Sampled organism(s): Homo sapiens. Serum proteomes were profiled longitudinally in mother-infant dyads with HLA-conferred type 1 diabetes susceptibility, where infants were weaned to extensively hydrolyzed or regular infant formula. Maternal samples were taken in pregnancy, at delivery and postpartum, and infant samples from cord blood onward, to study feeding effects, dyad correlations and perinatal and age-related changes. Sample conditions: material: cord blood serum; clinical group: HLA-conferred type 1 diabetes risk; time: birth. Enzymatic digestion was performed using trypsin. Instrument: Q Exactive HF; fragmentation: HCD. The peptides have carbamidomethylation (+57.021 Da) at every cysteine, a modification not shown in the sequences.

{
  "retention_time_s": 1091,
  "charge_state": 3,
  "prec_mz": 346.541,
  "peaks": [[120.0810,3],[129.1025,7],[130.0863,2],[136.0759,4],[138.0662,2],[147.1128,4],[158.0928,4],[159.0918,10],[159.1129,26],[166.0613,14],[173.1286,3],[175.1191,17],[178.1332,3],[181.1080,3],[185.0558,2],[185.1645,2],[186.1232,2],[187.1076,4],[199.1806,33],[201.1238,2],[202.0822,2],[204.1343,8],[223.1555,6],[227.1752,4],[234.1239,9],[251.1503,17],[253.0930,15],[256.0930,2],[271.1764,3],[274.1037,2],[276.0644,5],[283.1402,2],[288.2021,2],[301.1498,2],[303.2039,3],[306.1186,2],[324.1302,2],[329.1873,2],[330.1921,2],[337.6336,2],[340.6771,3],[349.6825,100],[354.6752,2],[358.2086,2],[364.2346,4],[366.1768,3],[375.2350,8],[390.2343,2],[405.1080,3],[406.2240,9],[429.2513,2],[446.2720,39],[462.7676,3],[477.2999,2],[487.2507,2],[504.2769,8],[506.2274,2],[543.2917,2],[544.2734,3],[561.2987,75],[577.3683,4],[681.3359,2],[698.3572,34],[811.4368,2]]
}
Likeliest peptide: LLLHGSEIR - about even; else LLLGHSEIR - less likely
The order of two neighbouring residues is in doubt.
Neutral mass: 1036.601 Da
Marked peaks under the best match:
y6²⁺: 349.6825
y5: 561.2987
y6: 698.3572
a2: 199.1806
internal LH: 251.1503
y1: 175.1191
y7²⁺: 406.2240
y4: 504.2769
internal LH-CO: 223.1555
b2: 227.1752
internal LLH: 364.2346
y1-NH3: 158.0928
y6-H2O²⁺: 340.6771
y2-NH3: 271.1764
y8²⁺: 462.7676
y5-NH3: 544.2734
y4-NH3: 487.2507
y2: 288.2021
y5-H2O: 543.2917
y7: 811.4368
y6-NH3: 681.3359
internal GSE-H2O: 256.0930
internal GSE: 274.1037